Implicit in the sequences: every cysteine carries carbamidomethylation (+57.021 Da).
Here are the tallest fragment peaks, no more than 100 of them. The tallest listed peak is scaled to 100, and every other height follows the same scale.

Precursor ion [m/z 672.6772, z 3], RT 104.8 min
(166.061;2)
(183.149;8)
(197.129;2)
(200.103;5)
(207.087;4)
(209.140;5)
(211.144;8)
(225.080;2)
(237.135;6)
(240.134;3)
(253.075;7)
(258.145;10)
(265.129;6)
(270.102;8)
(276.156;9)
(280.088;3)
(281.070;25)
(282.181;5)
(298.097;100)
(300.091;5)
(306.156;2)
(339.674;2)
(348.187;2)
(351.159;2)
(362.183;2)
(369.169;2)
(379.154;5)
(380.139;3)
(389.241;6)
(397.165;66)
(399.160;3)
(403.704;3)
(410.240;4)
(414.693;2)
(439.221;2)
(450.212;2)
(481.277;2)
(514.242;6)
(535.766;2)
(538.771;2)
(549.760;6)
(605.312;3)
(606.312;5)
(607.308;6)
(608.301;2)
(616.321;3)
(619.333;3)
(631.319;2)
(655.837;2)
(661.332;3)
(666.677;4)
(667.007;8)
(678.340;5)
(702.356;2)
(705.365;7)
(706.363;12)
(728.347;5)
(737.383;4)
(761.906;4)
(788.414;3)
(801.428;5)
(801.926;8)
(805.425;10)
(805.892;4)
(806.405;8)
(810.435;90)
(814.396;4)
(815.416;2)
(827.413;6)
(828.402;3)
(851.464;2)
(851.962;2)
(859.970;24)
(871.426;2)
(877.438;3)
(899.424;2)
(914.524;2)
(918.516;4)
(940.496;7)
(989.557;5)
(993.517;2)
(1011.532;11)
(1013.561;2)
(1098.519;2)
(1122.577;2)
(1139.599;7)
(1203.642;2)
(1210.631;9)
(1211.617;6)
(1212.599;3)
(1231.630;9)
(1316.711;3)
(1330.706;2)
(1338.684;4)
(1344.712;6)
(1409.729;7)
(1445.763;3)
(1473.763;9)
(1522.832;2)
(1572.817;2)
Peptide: no confident match
Measured neutral mass: 2015.010 Da

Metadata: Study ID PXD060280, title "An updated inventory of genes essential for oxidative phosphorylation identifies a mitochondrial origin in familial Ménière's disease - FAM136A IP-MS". Origin (species): Homo sapiens. The study builds an inventory of genes needed for oxidative phosphorylation and focuses on FAM136A, a gene linked to familial Ménière's disease, which supports inter-membrane space protein homeostasis. This dataset is an immunoprecipitation-mass spectrometry experiment in K562 cells that compares FAM136A pull-downs with GFP control pull-downs to find FAM136A interactors. Proteolytic enzyme: trypsin. Instrument: Orbitrap Exploris 480, HCD.